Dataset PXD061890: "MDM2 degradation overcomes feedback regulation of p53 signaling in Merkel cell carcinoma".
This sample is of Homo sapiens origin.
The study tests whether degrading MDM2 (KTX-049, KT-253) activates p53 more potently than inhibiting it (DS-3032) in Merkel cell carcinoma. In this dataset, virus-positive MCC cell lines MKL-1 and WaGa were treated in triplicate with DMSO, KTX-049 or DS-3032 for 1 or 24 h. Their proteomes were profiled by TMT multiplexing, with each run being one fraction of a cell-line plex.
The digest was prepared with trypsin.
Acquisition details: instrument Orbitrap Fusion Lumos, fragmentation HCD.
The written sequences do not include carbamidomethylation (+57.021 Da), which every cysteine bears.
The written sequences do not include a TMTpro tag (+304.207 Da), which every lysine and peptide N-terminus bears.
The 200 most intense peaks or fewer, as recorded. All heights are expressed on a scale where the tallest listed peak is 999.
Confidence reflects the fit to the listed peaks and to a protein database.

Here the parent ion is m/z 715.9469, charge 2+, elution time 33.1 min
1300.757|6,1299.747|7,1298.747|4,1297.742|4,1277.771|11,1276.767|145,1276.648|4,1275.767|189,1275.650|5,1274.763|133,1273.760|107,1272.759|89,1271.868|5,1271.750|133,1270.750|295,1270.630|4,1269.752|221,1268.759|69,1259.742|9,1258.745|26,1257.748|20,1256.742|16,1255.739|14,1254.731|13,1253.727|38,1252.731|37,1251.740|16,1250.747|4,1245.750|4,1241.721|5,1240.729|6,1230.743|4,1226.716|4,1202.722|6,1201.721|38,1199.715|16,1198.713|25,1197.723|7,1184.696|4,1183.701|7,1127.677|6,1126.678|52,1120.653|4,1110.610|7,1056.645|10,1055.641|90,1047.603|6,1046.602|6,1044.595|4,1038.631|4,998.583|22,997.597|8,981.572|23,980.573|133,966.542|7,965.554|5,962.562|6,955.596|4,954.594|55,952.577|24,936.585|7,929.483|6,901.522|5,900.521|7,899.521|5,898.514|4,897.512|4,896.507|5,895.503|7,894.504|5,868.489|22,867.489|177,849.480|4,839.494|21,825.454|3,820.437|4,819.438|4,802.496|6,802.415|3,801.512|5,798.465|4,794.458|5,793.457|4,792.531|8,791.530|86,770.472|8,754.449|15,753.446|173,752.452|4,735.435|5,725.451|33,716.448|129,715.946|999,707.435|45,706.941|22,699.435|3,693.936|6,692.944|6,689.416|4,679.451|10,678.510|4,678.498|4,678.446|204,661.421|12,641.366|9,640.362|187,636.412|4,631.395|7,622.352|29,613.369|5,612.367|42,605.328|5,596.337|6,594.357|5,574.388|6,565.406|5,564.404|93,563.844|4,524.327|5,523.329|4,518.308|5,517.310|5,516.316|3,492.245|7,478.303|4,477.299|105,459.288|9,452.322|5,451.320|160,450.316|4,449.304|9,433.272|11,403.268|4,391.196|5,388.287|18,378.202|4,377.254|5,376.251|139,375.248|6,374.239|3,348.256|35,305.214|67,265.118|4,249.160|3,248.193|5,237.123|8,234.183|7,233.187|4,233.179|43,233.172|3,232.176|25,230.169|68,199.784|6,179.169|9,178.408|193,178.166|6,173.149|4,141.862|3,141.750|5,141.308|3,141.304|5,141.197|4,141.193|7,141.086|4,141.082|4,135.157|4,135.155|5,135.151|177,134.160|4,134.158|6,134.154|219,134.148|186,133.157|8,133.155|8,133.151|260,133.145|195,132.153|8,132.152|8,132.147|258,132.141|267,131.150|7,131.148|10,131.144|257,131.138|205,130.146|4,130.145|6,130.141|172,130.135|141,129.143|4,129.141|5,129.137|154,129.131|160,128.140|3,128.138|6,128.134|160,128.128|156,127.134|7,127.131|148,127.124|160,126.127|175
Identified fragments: y1 (451.320); y2 (564.404); y3 (678.446); y4 (791.530); y5 (954.594); y6 (1055.641); b1 (376.251); b2 (477.299); b3 (640.362); b4 (753.446); b5 (867.489); b6 (980.573); y3-NH3 (661.421); b2-H2O (459.288); b3-H2O (622.352); b4-H2O (735.435); b5-H2O (849.480); b6-H2O (962.562); a1 (348.256); a2 (449.304); a3 (612.367); a4 (725.451); a5 (839.494); a6 (952.577); precursor-H2O^2 (706.941); precursor-NH3^2 (707.435); precursor^2 (715.946); internal TY-CO (237.123); internal TY (265.118); internal TYI (378.202); internal YIN (391.196); internal TYIN (492.245); cleaved tag (305.214); reporter (126.127); reporter (127.124); reporter (127.131); reporter (127.134); reporter (128.128); reporter (128.134); reporter (128.138); reporter (128.140); reporter (129.131); reporter (129.137); reporter (129.141); reporter (129.143); reporter (130.135); reporter (130.141); reporter (130.145); reporter (130.146); reporter (131.138); reporter (131.144); reporter (131.148); reporter (131.150); reporter (132.141); reporter (132.147); reporter (132.152); reporter (132.153); reporter (133.145); reporter (133.151); reporter (133.155); reporter (133.157); reporter (134.148); reporter (134.154); reporter (134.158); reporter (134.160); reporter (135.151); reporter (135.155); reporter (135.157); b1 iso1 (377.254); y1 iso1 (452.322); b2 iso1 (478.303); y2 iso1 (565.406); a3 iso1 (613.369); b3 iso1 (641.366); y3 iso1 (679.451); precursor^2 iso1 (716.448); b4 iso1 (754.449); y4 iso1 (792.531); b5 iso1 (868.489); y5 iso1 (955.596); b6 iso1 (981.572); y6 iso1 (1056.645)
Match: ATYINLK
Probability correct: 99%
Calculated mass: 1429.8790 Da
Precursor error: +0.2 ppm
Explained intensity: 73%
Source protein: CUE domain-containing protein 2 (CUEDC2, Q9H467)
Protein positions: 273-279
Protein's organism: Homo sapiens
Observed mass: 1429.879 Da
Order taken from the database: none